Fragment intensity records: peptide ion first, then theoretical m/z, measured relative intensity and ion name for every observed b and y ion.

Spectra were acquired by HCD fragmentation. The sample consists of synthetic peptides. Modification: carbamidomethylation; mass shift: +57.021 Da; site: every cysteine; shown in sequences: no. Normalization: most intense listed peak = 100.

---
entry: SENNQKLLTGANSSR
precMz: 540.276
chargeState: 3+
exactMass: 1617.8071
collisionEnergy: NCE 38
mz_array: [175.119, 217.082, 262.151, 331.125, 346.670, 349.183, 351.164, 407.706, 445.168, 463.226, 523.801, 534.263, 573.226, 591.284, 644.852, 692.332, 701.321, 701.873, 805.416, 814.405, 918.500, 927.489, 1046.595]
intensity_array: [15, 27, 6, 3, 2, 15, 2, 1, 7, 33, 2, 23, 13, 84, 1, 100, 7, 3, 40, 21, 25, 3, 7]
label: ["y1", "b2", "y2", "b3", "y7++", "y3", "b6++", "b7++", "b4", "y4", "y10++", "y5", "b5", "y6", "y12++", "y7", "b6", "y13++", "y8", "b7", "y9", "b8", "y10"]

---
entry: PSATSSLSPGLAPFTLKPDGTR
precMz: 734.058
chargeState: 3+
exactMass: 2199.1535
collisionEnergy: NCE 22
mz_array: [175.119, 185.092, 256.129, 333.188, 337.185, 357.177, 444.209, 531.241, 545.268, 566.311, 644.325, 673.363, 686.883, 731.357, 735.409, 778.925, 835.467, 878.983, 887.495, 922.499, 934.494, 973.023, 1008.542, 1052.058, 1069.552, 1131.616]
intensity_array: [3, 26, 12, 4, 2, 16, 10, 7, 12, 27, 16, 8, 5, 23, 100, 76, 25, 31, 5, 34, 10, 21, 19, 12, 6, 9]
label: ["y1", "b2", "b3", "y3", "y6++", "b4", "b5", "b6", "y5", "y10++", "b7", "y6", "y13++", "b8", "y14++", "y15++", "y16++", "y17++", "y8", "y18++", "b19++", "y19++", "y20++", "y21++", "b12", "y10"]

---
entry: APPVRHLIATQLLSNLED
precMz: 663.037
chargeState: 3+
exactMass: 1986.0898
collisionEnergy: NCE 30
mz_array: [134.045, 169.097, 263.087, 376.171, 386.235, 442.777, 478.295, 528.819, 592.849, 649.391, 658.378, 705.933, 749.449, 771.462, 806.470, 863.012, 884.547, 955.584, 1056.631, 1184.690]
intensity_array: [21, 9, 12, 3, 5, 5, 6, 5, 67, 100, 4, 38, 20, 9, 51, 25, 11, 5, 3, 3]
label: ["y1", "b2", "y2", "y3", "b7++", "b8++", "b9++", "b10++", "b11++", "b12++", "b6", "b13++", "b14++", "b7", "b15++", "b16++", "b8", "b9", "b10", "b11"]

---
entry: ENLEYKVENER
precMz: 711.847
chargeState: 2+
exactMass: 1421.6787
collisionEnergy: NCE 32
mz_array: [175.119, 244.093, 304.162, 357.177, 387.709, 418.204, 469.241, 486.219, 533.762, 547.247, 590.304, 646.315, 647.325, 649.283, 774.410, 777.378, 876.446, 937.474, 1005.489, 1066.516, 1119.532, 1179.600, 1248.574, 1293.643]
intensity_array: [23, 89, 5, 34, 8, 24, 18, 16, 9, 56, 30, 100, 41, 5, 78, 1, 5, 96, 2, 53, 1, 15, 1, 1]
label: ["y1", "b2", "y2", "b3", "y6++", "y3", "y7++", "b4", "y8++", "y4", "y9++", "y5", "y10++", "b5", "y6", "b6", "b7", "y7", "b8", "y8", "b9", "y9", "b10", "y10"]

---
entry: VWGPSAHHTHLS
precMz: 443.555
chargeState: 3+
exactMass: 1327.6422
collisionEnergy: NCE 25
mz_array: [106.050, 110.071, 219.134, 286.155, 297.653, 343.176, 356.193, 366.183, 401.701, 445.217, 457.241, 493.744, 522.255, 555.765, 594.299, 615.294, 731.358, 802.395, 889.427, 986.480, 1043.502]
intensity_array: [1, 3, 6, 15, 1, 1, 3, 1, 1, 1, 3, 18, 100, 2, 6, 35, 4, 2, 3, 2, 1]
label: ["y1", "immonium H", "y2", "b2", "y5++", "b3", "y3", "y6++", "y7++", "y8++", "y4", "y9++", "y10++", "b10++", "y5", "y11++", "y6", "y7", "y8", "y9", "y10"]

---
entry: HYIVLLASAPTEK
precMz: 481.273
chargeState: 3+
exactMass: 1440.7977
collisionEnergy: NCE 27
mz_array: [147.113, 237.632, 276.155, 301.130, 313.687, 316.666, 352.185, 370.229, 377.203, 405.747, 408.727, 414.214, 449.263, 474.256, 484.782, 513.282, 545.293, 626.366, 632.325, 703.362, 739.450, 810.487, 816.446]
intensity_array: [4, 3, 4, 11, 4, 2, 3, 8, 3, 3, 1, 14, 1, 46, 3, 58, 20, 100, 67, 69, 32, 4, 15]
label: ["y1", "y4++", "y2", "b2", "b5++", "y6++", "y7++", "b6++", "y3", "b7++", "y8++", "b3", "b8++", "y4", "b9++", "b4", "y5", "b5", "y6", "y7", "b6", "b7", "y8"]

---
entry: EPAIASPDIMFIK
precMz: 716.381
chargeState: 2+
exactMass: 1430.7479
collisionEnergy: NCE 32
mz_array: [147.113, 227.103, 260.197, 298.140, 407.265, 411.224, 432.238, 538.306, 651.390, 766.417, 863.470, 950.502, 1021.539, 1134.623, 1205.660]
intensity_array: [16, 9, 8, 8, 20, 5, 10, 21, 15, 3, 47, 68, 100, 16, 16]
label: ["y1", "b2", "y2", "b3", "y3", "b4", "y7++", "y4", "y5", "y6", "y7", "y8", "y9", "y10", "y11"]